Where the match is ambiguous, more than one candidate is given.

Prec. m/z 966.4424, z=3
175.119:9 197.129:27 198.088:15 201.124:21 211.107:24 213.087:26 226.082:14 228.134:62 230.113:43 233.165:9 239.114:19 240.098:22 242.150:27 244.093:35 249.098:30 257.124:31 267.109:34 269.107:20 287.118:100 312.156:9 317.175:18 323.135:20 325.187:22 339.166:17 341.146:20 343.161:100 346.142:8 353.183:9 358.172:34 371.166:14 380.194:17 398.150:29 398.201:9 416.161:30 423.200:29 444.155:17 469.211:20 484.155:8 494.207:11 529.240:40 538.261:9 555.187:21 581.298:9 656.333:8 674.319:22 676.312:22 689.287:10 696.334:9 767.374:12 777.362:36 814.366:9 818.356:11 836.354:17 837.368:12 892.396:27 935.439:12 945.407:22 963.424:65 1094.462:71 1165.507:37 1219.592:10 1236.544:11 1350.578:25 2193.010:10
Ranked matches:
1. VQDMGSAFIQTQQLNAAMADTFLEHM: 99%
Molecular formula: C124H193N33O41S3 | Precursor mass error: -4.8 ppm | Intensity explained: 67% | Bond coverage: 15 of 25 | Termini: one end was not made by the enzyme | Stretches of unproven order: V1-Q2, M4-A7, I9-L14, H25-M26
Peak identities:
175.119 9 n/a
197.129 27 n/a
198.088 15 n/a
201.124 21 n/a
211.107 24 b2-17
213.087 26 n/a
226.082 14 n/a
228.134 62 b2
230.113 43 int QT
233.165 9 n/a
239.114 19 int EH-28
240.098 22 n/a
242.150 27 int IQ
244.093 35 int QD
249.098 30 int EH-18
257.124 31 int QQ
267.109 34 int EH
269.107 20 y2-18
287.118 100 y2
312.156 9 n/a
317.175 18 n/a
323.135 20 n/a
325.187 22 n/a
339.166 17 n/a
341.146 20 n/a
343.161 100 b3
346.142 8 n/a
353.183 9 n/a
358.172 34 int QTQ
371.166 14 n/a
380.194 17 int LEH
398.150 29 y3-18
398.201 9 n/a
416.161 30 y3
423.200 29 n/a
444.155 17 n/a
469.211 20 n/a
484.155 8 n/a
494.207 11 n/a
529.240 40 y4
538.261 9 n/a
555.187 21 n/a
581.298 9 n/a
656.333 8 n/a
674.319 22 n/a
676.312 22 y5
689.287 10 b7
696.334 9 n/a
767.374 12 n/a
777.362 36 y6
814.366 9 n/a
818.356 11 b8-18
836.354 17 b8
837.368 12 n/a
892.396 27 y7
935.439 12 n/a
945.407 22 y8-18
963.424 65 y8
1094.462 71 y9
1165.507 37 y10
1219.592 10 n/a
1236.544 11 y11
1350.578 25 y12
2193.010 10 n/a

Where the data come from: Sample conditions: organism: Carassius carassius. The proteins had been digested by trypsin. The experiment used Q Exactive as its mass spectrometer.